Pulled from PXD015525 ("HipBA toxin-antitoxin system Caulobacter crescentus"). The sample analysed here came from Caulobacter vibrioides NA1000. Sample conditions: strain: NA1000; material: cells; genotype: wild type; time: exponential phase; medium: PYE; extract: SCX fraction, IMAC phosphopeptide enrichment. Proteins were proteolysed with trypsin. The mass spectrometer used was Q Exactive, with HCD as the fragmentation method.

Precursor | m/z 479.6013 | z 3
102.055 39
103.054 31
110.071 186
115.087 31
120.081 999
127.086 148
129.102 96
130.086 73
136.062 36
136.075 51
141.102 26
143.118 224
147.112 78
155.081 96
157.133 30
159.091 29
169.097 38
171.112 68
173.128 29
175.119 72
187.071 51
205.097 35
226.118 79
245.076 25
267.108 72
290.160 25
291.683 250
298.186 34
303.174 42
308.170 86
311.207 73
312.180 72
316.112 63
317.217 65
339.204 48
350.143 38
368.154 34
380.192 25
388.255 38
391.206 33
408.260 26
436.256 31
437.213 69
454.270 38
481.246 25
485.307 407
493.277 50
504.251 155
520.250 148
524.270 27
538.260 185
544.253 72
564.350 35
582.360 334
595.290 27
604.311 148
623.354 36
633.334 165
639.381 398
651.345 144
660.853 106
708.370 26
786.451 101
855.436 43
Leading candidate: AVHETLFGPPAGLK
Confidence in the match: near certain
Lower-ranked matches: none close
Modified residues: none
Calculated mass: 1435.7823 Da
Precursor mass error: -0.2 ppm
Share of listed intensity explained: 76%
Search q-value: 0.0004
Precursor neutral mass: 1435.782 Da
Fragment ions: 147.112 [y1] | 317.217 [y3] | 388.255 [y4] | 485.307 [y5] | 582.360 [y6] | 291.683 [y6^2] | 639.381 [y7] | 786.451 [y8] | 171.112 [b2] | 308.170 [b3] | 437.213 [b4] | 538.260 [b5] | 651.345 [b6] | 855.436 [b8] | 129.102 [y1-H2O] | 130.086 [y1-NH3] | 290.160 [b3-H2O] | 520.250 [b5-H2O] | 633.334 [b6-H2O] | 143.118 [a2] | 127.086 [internal-GP-CO] | 141.102 [internal-PA-CO] | 155.081 [internal-GP] | 169.097 [internal-PA] | 205.097 [internal-FG] | 226.118 [internal-PAG] | 267.108 [internal-HE] | 339.204 [internal-PAGL] | 350.143 [internal-HET-H2O] | 368.154 [internal-HET] | 436.256 [internal-PPAGL] | 102.055 [E immonium] | 110.071 [H immonium] | 120.081 [F immonium]